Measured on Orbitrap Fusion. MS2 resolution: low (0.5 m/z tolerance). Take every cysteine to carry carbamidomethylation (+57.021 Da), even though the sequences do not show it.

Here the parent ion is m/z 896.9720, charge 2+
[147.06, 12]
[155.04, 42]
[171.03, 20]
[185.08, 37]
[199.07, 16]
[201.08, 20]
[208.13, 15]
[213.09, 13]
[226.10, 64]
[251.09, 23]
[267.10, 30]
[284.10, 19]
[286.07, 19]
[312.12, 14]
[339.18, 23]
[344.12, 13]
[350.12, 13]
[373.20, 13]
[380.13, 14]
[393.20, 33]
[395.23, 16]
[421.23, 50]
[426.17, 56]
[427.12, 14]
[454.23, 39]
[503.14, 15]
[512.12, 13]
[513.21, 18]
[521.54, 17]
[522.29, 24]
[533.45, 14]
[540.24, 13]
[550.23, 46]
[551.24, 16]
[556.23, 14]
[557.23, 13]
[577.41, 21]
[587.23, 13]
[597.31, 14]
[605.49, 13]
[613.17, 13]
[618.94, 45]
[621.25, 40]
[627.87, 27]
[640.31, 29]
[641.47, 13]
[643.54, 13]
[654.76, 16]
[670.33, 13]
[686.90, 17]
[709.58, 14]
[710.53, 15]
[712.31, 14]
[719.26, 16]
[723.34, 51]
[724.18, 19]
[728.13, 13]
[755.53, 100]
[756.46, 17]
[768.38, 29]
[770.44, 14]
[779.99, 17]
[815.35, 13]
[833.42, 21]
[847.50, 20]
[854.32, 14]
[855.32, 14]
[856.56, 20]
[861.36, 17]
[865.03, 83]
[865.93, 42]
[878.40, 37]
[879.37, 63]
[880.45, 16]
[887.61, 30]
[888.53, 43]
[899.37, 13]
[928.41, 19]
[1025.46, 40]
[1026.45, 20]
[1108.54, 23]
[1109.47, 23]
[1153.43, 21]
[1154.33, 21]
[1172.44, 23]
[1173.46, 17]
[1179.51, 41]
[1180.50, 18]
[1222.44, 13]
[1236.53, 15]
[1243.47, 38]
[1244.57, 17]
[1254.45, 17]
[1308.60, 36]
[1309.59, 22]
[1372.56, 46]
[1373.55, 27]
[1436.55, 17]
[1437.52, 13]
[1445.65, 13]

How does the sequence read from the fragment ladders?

Precursor at m/z 896.9720 and 2+, hence neutral mass 1791.929 Da.

y series, reading in from the C-terminus, initial value water plus a proton (19.018):
y? 155.04: +136.02 = an unread stretch
y? 226.10: +71.06 = A
y? 339.18: +113.08 = L/I
y? 426.17: +86.99 = S
y? 640.31: +214.14 = a gap that could be D + V, or L/I + T
y? 1025.46: +385.15 = an unread stretch
y? 1172.44: +146.98 = maybe F, or M(+15.99)
y? 1243.47: +71.03 = A
y? 1372.56: +129.09 = E
Whole peptide (MH+) minus the last y ion: 420.38 = an unread stretch

b series, reading in from the N-terminus, initial value a proton (1.007):
b2 171.03: +170.02 = a gap that could be A + V, or G + L/I
b3 284.10: +113.07 = L/I
b4 421.23: +137.13 = H
b5 550.23: +129.00 = E
b6 621.25: +71.02 = A
b? 1153.43: +532.18 = an unread stretch
b? 1254.45: +101.02 = T

From b 1254.45, y 426.17 and the neutral mass: 113.32 = L/I

What the steps support is (170.02 Da)LHEA(146.98 Da)(385.15 Da)TLSLA(136.02 Da); they leave the rest open. Mass does not tell L from I, so L stands for either.

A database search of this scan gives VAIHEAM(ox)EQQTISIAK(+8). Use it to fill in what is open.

Gap 170.02 -> VA (170.106)
Gap 146.98 -> M(ox) (147.035)
Gap 385.15 -> EQQ (385.160)
Gap 136.02 -> K(+8) (136.109)
The peptide's calculated mass is 1791.928 Da.

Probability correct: 99%
Identified fragments:
- 155.04: y1
- 171.03: b2
- 208.13: y2-H2O
- 226.10: y2
- 284.10: b3
- 339.18: y3
- 393.20: a4
- 421.23: b4
- 426.17: y4
- 427.12: y4 13C
- 513.21: y9 2+ or b9 2+
- 522.29: y5-NH3 or a5
- 550.23: b5
- 551.24: b5 13C
- 621.25: b6
- 640.31: y6
- 641.47: y6 13C
- 686.90: y12 2+
- 755.53: y13 2+
- 768.38: y7 or b7
- 847.50: y15 2+
- 879.37: b8-H2O
- 880.45: b8-H2O 13C
- 1025.46: y9
- 1026.45: y9 13C
- 1153.43: b10
- 1172.44: y10
- 1173.46: y10 13C
- 1236.53: b11-H2O
- 1243.47: y11
- 1244.57: y11 13C
- 1254.45: b11
- 1372.56: y12
- 1373.55: y12 13C
- 1436.55: b13-H2O
- 1437.52: b13-H2O 13C